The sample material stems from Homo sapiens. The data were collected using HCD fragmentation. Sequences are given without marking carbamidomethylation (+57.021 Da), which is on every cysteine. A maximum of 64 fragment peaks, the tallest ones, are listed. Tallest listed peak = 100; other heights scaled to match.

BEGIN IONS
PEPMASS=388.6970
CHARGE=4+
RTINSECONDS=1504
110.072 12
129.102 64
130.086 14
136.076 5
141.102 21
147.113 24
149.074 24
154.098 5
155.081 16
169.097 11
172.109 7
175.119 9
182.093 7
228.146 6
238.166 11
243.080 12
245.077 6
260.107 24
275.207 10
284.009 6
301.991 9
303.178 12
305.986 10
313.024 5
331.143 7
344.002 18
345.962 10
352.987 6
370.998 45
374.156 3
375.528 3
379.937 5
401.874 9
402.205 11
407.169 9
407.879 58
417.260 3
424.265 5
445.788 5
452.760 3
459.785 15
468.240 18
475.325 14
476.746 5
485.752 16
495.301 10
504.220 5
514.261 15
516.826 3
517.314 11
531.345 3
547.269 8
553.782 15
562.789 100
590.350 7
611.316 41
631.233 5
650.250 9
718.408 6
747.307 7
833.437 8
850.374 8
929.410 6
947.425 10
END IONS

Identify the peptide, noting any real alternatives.
1. MQAPPGHDQDSLKK (prob. 99%)

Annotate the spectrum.
- 110.072: immonium H
- 129.102: y1-H2O
- 130.086: y1-NH3
- 141.102: AP-CO internal
- 147.113: y1
- 155.081: PG internal
- 169.097: AP internal
- 238.166: y4++
- 243.080: b2-NH3
- 260.107: b2
- 275.207: y2
- 331.143: b3
- 375.528: y10+++
- 407.169: PGHD internal
- 407.879: y11+++
- 475.325: y4
- 476.746: y8-H2O++
- 485.752: y8++
- 504.220: PPGHD internal
- 514.261: y9++
- 553.782: y10-H2O++
- 562.789: y10++
- 590.350: y5
- 611.316: y11++
- 650.250: PGHDQD internal
- 718.408: y6
- 833.437: y7

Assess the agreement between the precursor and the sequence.
Taking 388.6951 as the calculated m/z, the error equals +5.0 ppm.

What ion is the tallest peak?
The signal at m/z 562.789 corresponds to y10++, namely the last 10 residues (PGHDQDSLKK), charge 2+.